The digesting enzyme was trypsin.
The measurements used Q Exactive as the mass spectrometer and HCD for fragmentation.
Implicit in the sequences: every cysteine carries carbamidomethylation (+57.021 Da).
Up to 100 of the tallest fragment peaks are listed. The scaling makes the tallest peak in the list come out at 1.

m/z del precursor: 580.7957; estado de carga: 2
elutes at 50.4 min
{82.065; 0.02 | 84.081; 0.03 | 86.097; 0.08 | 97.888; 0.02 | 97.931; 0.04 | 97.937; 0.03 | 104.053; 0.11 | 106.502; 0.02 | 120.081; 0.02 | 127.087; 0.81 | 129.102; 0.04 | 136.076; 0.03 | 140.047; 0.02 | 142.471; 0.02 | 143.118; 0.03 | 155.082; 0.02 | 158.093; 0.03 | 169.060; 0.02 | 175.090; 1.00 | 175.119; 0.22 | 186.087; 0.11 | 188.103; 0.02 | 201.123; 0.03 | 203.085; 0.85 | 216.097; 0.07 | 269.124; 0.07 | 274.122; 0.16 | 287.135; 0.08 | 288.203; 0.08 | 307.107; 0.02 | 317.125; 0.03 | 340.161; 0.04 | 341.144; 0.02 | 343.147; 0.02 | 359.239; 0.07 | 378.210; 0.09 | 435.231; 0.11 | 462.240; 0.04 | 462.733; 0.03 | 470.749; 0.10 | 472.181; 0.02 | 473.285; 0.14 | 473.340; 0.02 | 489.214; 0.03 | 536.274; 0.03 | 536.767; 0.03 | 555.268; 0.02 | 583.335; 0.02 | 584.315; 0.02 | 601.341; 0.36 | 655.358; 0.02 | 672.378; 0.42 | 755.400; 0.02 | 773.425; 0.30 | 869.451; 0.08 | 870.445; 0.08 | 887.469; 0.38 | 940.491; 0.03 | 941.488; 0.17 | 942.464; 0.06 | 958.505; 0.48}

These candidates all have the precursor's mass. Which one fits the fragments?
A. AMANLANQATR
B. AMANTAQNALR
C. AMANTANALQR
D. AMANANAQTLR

Answer: B, AMANTAQNALR.

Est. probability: 0.99
Fragment matches:
a2: 175.090
b2: 203.085
y9: 958.505
y6: 672.378
y8: 887.469
y5: 601.341
y7: 773.425
y1: 175.119
y9-NH3: 941.488
b3: 274.122
y4: 473.285
int AN: 186.087
Imm-M: 104.053
y8-H2O^2: 435.231
y9-H2O^2: 470.749
y7-H2O^2: 378.210
y2: 288.203
int ANT: 287.135
y8-NH3: 870.445
Imm-L/I: 86.097
y8-H2O: 869.451
y3: 359.239
int NT: 216.097
int ANT-H2O: 269.124
y9-H2O: 940.491
b5: 489.214
y10-H2O^2: 536.274
y1-NH3: 158.093
y10-NH3^2: 536.767
int MAN: 317.125
y5-NH3: 584.315
int NT-CO: 188.103
y6-NH3: 655.358
b5-NH3: 472.181